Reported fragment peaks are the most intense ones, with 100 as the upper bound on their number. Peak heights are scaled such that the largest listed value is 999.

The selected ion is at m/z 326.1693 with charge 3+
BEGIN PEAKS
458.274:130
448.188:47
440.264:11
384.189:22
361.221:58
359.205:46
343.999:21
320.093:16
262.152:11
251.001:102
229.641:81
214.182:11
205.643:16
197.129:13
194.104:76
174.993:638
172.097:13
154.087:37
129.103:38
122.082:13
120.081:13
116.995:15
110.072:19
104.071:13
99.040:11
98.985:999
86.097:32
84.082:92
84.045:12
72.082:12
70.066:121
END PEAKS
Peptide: KM(ox)DGAPSRV (90%)
Mods: oxidation on M2; Chemical formula: C39H69N13O14S; Error: +5.4 ppm; Bond coverage: 3 of 8; Taxon: Homo sapiens; Stretches of unproven order: K1-G4, S7-V9
Explained peaks:
70.066  immonium P
72.082  immonium V
84.082  immonium K-NH3
229.641  y4++
361.221  y3
384.189  b4-CH4SO
440.264  y4-H2O
448.188  b4
458.274  y4

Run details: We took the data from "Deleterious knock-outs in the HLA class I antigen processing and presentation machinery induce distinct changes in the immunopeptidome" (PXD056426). The sample comes from Homo sapiens. Sample details: strain: HAP1; material: cultured cells; extract: HLA class I immunopeptides (W6/32 immunoprecipitation). The peptides were analyzed without enzymatic digestion. The mass spectrometer used was Q Exactive HF, with HCD as the fragmentation method.